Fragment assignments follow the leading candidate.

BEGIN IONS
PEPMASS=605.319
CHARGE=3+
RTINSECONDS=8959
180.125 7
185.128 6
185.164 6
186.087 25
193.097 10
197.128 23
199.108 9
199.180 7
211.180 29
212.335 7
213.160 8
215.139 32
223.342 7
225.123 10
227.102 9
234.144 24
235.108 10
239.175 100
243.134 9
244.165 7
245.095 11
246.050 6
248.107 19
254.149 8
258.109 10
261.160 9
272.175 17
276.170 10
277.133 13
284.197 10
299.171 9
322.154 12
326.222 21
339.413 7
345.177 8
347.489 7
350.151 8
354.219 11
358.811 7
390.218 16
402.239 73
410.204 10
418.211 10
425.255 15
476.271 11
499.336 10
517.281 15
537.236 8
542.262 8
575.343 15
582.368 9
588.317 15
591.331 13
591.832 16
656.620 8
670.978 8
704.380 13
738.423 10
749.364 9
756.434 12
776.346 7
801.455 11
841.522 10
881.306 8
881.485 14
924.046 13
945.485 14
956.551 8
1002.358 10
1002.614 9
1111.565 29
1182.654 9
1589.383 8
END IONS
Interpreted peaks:
a2: 215.139
b2-H2O: 225.123
y2: 234.144
b2: 243.134
y3-H2O: 345.177
b4-H2O: 410.204
y4: 476.271
y5: 575.343
y6: 704.380
b8-H2O: 945.485
y9: 1111.565
Match: ELGQFKPYFEVLESK
Confidence: good, 90%
Mods: none
Elemental formula: C86H128N18O25
Calculated mass: 1812.9298 Da
Backbone bonds with an ion: 6 of 14
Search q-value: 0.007
Organism: Chlorobaculum tepidum
Stretches of unproven order: E1-L2, G3-K6, P7-F9, L12-E13, S14-K15

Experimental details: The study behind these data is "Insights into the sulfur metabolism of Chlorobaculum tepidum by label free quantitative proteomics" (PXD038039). Taxon: Chlorobaculum tepidum TLS. Sample conditions: material: whole cell lysate; time: 40 hours post incubation. Digested with trypsin. The peptide ions were fragmented by HCD.